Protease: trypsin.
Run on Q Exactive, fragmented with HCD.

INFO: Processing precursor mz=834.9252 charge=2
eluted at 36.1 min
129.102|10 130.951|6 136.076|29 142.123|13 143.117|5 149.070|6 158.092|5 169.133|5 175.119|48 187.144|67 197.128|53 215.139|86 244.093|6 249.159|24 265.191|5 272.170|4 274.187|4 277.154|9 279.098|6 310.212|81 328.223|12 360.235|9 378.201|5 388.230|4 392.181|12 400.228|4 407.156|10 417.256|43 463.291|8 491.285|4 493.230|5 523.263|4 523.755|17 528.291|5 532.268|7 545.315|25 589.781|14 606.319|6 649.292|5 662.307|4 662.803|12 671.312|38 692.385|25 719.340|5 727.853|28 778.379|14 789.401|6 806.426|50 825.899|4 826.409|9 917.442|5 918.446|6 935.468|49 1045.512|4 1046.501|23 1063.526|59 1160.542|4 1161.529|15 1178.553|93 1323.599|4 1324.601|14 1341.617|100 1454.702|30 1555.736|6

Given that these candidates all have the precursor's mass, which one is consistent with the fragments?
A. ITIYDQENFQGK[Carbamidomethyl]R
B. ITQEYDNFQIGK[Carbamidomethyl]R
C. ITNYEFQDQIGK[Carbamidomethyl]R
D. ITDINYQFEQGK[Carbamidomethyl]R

The peptide is ITIYDQENFQGK[Carbamidomethyl]R (A). b and y ion matches: 21 for A, 8 for B, 8 for C and 9 for D.

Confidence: 0.90
Assigned peaks:
- 136.076: imm. Y
- 158.092: y1-17
- 175.119: y1
- 187.144: a2
- 197.128: b2-18
- 215.139: b2
- 244.093: int. DQ
- 249.159: int. IY-28
- 277.154: int. IY
- 279.098: int. YD
- 310.212: b3-18
- 328.223: b3
- 360.235: y2
- 378.201: int. TIY
- 392.181: int. IYD
- 400.228: y3-17
- 407.156: int. YDQ
- 417.256: y3
- 463.291: a4
- 491.285: b4
- 493.230: int. TIYD
- 523.263: y8-18(2+)
- 523.755: y8-17(2+)
- 528.291: y4-17
- 532.268: y8(2+)
- 545.315: y4
- 589.781: y9(2+)
- 606.319: b5
- 662.307: y10-18(2+)
- 662.803: y10-17(2+)
- 671.312: y10(2+)
- 692.385: y5
- 719.340: y11-17(2+)
- 727.853: y11(2+)
- 778.379: y12(2+)
- 789.401: y6-17
- 806.426: y6
- 826.409: parent-17(2+)
- 918.446: y7-17
- 935.468: y7
- 1045.512: y8-18
- 1046.501: y8-17
- 1063.526: y8
- 1160.542: y9-18
- 1161.529: y9-17
- 1178.553: y9
- 1323.599: y10-18
- 1324.601: y10-17
- 1341.617: y10
- 1454.702: y11
- 1555.736: y12